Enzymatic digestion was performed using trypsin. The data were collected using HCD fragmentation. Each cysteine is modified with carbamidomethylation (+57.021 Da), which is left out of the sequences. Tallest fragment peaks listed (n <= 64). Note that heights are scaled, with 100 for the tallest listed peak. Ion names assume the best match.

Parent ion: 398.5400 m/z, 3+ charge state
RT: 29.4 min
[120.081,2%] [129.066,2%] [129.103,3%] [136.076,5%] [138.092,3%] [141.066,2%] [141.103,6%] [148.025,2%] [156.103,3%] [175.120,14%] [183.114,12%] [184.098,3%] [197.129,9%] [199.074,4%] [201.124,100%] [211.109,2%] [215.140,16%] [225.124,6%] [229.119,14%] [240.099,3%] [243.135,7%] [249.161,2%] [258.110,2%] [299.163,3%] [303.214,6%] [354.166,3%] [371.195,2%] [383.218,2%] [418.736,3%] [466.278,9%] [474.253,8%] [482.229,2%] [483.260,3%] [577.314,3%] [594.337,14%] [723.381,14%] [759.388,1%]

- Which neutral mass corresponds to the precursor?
  The calculation (m/z − 1.00728) × 3 returns 1192.598 Da.

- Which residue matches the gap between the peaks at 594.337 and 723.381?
  A difference of 129.044 is observed; it matches glutamate (E), residue mass 129.043.

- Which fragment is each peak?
  - 175.120: y(1)
- 303.214: y(2)
- 466.278: y(3)
- 594.337: y(4)
- 723.381: y(5)
- 418.736: y(6)++
- 483.260: y(7)++
- 229.119: b(2)
- 577.314: y(4)-NH3
- 474.253: y(7)-H2O++
- 211.109: b(2)-H2O
- 201.124: a(2)
- 215.140: internal LE-CO
- 225.124: internal LE-H2O
- 240.099: internal EQ-H2O
- 243.135: internal LE
- 258.110: internal EQ
- 371.195: internal LEQ
- 136.076: imm. Y

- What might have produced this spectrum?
  DLELEQYKR
Assignment confidence: very likely
Could also be: nothing close

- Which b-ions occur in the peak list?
  b2.

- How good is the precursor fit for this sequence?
  We calculate m/z 398.5435, so the error is -8.9 ppm.

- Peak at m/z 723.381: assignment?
  Assignment for m/z 723.381: y(5), i.e. the last 5 residues (EQYKR), charge 1+.